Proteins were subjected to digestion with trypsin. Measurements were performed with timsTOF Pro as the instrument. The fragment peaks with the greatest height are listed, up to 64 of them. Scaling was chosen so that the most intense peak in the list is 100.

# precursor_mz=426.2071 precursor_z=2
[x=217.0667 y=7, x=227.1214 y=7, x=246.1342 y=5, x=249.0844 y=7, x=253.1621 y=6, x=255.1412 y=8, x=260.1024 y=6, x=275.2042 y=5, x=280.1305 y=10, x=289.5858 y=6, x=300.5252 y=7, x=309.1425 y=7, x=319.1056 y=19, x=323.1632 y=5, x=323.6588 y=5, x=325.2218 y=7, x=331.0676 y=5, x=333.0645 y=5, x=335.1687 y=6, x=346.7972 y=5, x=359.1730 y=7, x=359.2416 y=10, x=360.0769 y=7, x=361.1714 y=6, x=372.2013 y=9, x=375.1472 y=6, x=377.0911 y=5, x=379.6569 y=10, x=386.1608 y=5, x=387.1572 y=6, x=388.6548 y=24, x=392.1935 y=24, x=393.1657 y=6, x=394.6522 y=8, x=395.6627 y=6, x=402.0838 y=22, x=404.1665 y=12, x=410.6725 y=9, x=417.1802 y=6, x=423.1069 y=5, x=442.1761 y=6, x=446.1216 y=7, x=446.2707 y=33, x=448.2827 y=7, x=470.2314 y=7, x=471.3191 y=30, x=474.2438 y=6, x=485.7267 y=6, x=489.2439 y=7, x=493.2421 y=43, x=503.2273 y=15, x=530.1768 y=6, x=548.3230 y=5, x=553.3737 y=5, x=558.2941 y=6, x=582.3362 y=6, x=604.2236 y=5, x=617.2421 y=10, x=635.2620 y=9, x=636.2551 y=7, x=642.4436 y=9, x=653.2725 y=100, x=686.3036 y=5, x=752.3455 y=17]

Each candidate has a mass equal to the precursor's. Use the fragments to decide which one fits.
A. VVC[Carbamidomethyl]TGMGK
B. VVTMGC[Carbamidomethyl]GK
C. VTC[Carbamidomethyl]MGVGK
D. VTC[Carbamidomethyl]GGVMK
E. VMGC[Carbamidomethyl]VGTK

Chosen: A (VVC[Carbamidomethyl]TGMGK).

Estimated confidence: 99%
Ion assignments: 319.1056 [C[Carbamidomethyl]TG internal] | 335.1687 [y3] | 359.1730 [b3] | 392.1935 [y4] | 493.2421 [y5] | 635.2620 [y6-H2O] | 653.2725 [y6] | 752.3455 [y7]